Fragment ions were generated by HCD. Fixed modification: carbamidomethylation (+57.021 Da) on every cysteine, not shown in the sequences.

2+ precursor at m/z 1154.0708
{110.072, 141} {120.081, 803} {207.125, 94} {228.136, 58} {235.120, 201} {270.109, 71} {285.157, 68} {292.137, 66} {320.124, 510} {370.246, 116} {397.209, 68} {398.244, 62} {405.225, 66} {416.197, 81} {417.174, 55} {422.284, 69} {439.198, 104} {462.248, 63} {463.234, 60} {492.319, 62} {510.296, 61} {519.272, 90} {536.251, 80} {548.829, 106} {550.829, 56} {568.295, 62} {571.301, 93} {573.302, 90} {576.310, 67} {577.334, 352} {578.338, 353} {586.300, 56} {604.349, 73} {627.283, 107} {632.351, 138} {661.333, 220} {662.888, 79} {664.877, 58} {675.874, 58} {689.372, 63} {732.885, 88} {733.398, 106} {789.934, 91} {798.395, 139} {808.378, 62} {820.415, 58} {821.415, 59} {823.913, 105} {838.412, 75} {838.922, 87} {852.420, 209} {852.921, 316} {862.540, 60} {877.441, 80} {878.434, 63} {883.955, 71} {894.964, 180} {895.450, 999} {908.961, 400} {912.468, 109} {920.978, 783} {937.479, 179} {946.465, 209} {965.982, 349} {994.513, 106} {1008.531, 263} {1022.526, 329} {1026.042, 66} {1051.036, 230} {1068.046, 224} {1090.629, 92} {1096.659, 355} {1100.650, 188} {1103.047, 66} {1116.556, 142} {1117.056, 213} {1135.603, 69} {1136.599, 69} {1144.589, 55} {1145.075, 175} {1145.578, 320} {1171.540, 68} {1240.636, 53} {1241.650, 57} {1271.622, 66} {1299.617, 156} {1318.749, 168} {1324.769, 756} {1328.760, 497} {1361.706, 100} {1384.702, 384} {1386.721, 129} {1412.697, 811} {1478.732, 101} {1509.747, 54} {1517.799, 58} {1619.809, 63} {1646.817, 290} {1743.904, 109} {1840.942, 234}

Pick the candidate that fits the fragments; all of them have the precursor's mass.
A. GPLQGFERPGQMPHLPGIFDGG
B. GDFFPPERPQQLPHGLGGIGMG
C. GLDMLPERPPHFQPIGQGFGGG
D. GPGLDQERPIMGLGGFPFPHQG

B, peptide GDFFPPERPQQLPHGLGGIGMG. For the b and y ions, the match counts are 2 for A, 26 for B, 3 for C and 2 for D.

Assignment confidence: 0.99
Peak assignments:
  895.450 y10
  1412.697 b12
  120.081 imm(F)
  920.978 y18²⁺
  320.124 b3
  908.961 b16²⁺
  1384.702 a12
  965.982 b18²⁺
  1022.526 b19²⁺
  1145.578 parent-NH3²⁺
  852.921 b15²⁺+i
  1646.817 b14
  1008.531 y11
  1840.942 y18
  1051.036 b20²⁺
  1068.046 y20²⁺
  661.333 y8
  1117.056 y21-NH3²⁺
  852.420 b15²⁺
  235.120 int PH
  937.479 b17²⁺
  1145.075 parent-H2O²⁺
  1299.617 b11
  1116.556 b21²⁺
  110.072 imm(H)
  798.395 y9
  1743.904 y17
  912.468 y18-NH3²⁺
  994.513 y19²⁺
  823.913 b14²⁺
  1361.706 y14
  207.125 int PH-CO
  519.272 int PHGLGG
  1136.599 y12
  1171.540 b10
  285.157 int GLGG
  1271.622 a11
  405.225 int LPHG
  462.248 int PHGLG
  1517.799 y15
  228.136 int GLG
  1509.747 b13